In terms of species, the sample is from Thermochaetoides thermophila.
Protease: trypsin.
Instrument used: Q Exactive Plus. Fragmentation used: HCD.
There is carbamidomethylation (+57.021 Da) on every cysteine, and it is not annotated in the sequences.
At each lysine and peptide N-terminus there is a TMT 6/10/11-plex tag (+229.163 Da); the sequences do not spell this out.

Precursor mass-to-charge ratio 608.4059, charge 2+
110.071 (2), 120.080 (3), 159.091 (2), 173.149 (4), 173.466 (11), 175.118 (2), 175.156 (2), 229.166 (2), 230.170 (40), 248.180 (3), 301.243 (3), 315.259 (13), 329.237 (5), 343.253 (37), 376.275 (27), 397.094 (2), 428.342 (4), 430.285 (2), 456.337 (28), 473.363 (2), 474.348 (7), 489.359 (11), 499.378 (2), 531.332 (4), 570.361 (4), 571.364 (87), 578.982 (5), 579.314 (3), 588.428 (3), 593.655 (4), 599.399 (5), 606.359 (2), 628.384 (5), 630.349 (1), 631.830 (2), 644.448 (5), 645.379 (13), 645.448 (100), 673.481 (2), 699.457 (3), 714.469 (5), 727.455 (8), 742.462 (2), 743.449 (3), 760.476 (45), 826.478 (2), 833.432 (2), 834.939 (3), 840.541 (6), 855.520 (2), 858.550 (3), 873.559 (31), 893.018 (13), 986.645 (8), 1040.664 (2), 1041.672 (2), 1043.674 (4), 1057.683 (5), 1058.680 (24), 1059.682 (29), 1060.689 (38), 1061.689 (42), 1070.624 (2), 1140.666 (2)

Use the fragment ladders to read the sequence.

The precursor sits at m/z 608.4059 with charge 2+, so the neutral mass is 1214.797 Da.

y ladder (C-terminus first), start = water + proton (19.018):
y1 376.275: +357.257 = K(+229.16)
y2 489.359: +113.084 = L/I
y3 588.428: +99.069 = V
y4 645.448: +57.020 = G
y5 760.476: +115.028 = tentatively D
y6 873.559: +113.083 = L/I
MH+ exceeds the last y ion by 342.25, corresponding to L/I with the terminal +229.16

b series, N-terminal residue first, counted from a proton (1.007):
b1 343.253: +342.246 = L/I with the terminal +229.16
b2 456.337: +113.084 = L/I
b3 571.364: +115.027 = tentatively D
b4 628.384: +57.020 = G
b5 727.455: +99.071 = V
b6 840.541: +113.086 = L/I
The whole peptide (MH+ - H2O) lies 357.25 above the last b ion, matching K(+229.16)

Combined: LL(115.027 Da)GVLK. These steps give only the mass of each gap. Mass does not tell L from I, so L stands for either.

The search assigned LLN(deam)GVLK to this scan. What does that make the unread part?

Gap 115.027 -> N(deam) (115.027)
Peptide mass: 1214.800 Da (calculated).

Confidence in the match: 99%
Matched peaks: 376.275 y1, 489.359 y2, 588.428 y3, 645.448 y4, 760.476 y5, 873.559 y6, 343.253 b1, 456.337 b2, 571.364 b3, 628.384 b4, 727.455 b5, 840.541 b6, 743.449 y5-NH3, 315.259 a1, 428.342 a2, 699.457 a5, 599.399 precursor-H2O++, 230.170 cleaved tag